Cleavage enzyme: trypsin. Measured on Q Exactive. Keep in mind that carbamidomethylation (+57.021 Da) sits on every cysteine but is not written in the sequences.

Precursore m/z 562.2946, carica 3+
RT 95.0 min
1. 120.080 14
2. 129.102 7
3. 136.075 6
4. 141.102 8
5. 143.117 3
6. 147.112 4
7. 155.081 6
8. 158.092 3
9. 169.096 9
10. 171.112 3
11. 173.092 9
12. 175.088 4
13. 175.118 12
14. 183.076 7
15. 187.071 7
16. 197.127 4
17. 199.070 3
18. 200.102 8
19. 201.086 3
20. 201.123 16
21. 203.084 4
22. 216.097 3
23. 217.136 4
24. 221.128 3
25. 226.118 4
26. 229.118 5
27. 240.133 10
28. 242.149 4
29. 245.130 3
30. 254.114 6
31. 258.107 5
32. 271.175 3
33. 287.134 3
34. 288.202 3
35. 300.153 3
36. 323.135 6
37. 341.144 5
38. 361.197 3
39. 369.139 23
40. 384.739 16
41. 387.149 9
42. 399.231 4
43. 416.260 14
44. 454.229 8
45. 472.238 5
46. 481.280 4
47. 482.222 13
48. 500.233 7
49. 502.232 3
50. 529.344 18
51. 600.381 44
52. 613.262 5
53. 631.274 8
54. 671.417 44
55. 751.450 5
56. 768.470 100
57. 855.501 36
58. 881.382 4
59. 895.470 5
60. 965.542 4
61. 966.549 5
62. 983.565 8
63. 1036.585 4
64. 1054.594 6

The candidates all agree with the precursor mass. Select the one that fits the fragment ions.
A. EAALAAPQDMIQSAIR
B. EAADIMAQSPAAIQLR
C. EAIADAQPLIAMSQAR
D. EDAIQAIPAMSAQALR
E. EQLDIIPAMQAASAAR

Answer: B
Match counts for b and y ions: 3 for A, 15 for B, 3 for C, 2 for D and 2 for E.

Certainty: near certain
Fragment assignments: {"y1": 175.118, "y2": 288.202, "y3": 416.260, "y4": 529.344, "y5": 600.381, "y6": 671.417, "y7": 768.470, "y7++": 384.739, "y8": 855.501, "y9": 983.565, "y10": 1054.594, "b2": 201.086, "b4": 387.149, "b5": 500.233, "b6": 631.274, "y1-NH3": 158.092, "y2-NH3": 271.175, "y3-NH3": 399.231, "y7-NH3": 751.450, "y9-H2O": 965.542, "y10-H2O": 1036.585, "b2-H2O": 183.076, "b3-H2O": 254.114, "b4-H2O": 369.139, "b5-H2O": 482.222, "b6-H2O": 613.262, "a2": 173.092, "a5": 472.238, "int(PA-CO)": 141.102, "int(PA)": 169.096, "int(MA-CO)": 175.088, "int(AD)": 187.071, "int(AQ)": 200.102, "int(DI-CO)": 201.123, "int(MA)": 203.084, "int(QS)": 216.097, "int(IM-CO)": 217.136, "int(DI)": 229.118, "int(PAA)": 240.133, "int(IQ)": 242.149, "int(IM)": 245.130, "int(AAD)": 258.107, "int(AQS)": 287.134, "int(ADI)": 300.153}